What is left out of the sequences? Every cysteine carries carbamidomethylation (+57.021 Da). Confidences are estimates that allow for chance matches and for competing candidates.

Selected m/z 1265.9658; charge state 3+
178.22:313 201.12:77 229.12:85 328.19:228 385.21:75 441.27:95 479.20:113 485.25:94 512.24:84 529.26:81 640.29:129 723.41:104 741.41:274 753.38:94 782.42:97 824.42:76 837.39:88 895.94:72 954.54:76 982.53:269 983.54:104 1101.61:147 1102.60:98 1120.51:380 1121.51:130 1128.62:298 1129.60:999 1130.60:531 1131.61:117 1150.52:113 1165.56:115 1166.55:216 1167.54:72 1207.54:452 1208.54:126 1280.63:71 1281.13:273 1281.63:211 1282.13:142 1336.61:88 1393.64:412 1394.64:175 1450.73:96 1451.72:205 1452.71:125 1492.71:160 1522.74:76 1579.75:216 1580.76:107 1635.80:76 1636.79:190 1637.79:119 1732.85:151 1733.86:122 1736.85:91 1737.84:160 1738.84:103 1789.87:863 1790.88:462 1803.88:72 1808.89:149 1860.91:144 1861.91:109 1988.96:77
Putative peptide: not identified

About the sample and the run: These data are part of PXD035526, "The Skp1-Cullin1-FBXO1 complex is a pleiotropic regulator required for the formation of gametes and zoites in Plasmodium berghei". The sample analysed here came from Plasmodium berghei anka. Sample details: strain: ANKA; extract: anti-HA co-immunoprecipitation. Low-resolution MS/MS; allow 0.5 m/z on fragment masses.